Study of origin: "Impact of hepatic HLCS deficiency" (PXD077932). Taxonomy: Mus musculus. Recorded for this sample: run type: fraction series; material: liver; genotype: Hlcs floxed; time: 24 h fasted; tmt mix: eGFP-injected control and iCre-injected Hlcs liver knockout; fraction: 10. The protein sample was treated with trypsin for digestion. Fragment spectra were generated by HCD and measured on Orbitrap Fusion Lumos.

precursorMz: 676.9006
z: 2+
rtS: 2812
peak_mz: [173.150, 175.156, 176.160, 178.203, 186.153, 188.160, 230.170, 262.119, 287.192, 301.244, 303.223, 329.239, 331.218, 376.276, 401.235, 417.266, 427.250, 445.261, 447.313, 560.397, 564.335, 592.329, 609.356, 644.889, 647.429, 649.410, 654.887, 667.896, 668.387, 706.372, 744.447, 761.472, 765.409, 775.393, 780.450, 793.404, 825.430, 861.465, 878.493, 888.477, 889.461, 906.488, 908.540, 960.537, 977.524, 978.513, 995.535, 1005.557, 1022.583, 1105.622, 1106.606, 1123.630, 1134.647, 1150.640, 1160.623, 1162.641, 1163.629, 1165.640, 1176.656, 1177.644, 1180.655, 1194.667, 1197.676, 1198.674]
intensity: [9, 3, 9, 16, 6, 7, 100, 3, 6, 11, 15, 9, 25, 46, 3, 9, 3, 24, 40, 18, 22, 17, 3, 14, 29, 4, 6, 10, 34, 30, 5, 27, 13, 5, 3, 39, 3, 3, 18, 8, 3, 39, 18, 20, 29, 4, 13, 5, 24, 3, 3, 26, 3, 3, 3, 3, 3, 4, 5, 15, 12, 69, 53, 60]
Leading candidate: [TMT6plex]-TNFNSLAK[TMT6plex] [secure, 99%]
Elemental formula: C55[13C]8H103N13[15N]2O17
Matched intensity: 61%
Bond coverage: 7 of 7
From protein: sn-1-specific diacylglycerol lipase ABHD11 (Abhd11, Q8K4F5)
Protein positions: 72-79
Marked peaks: [(376.276, "y1"), (447.313, "y2"), (560.397, "y3"), (647.429, "y4"), (761.472, "y5"), (908.540, "y6"), (1022.583, "y7"), (331.218, "b1"), (445.261, "b2"), (592.329, "b3"), (706.372, "b4"), (793.404, "b5"), (906.488, "b6"), (977.524, "b7"), (744.447, "y5-NH3"), (1005.557, "y7-NH3"), (427.250, "b2-H2O"), (775.393, "b5-H2O"), (888.477, "b6-H2O"), (889.461, "b6-NH3"), (303.223, "a1"), (417.266, "a2"), (564.335, "a3"), (765.409, "a5"), (878.493, "a6"), (667.896, "p-H2O 2+"), (668.387, "p-NH3 2+"), (262.119, "int NF"), (230.170, "whole tag")]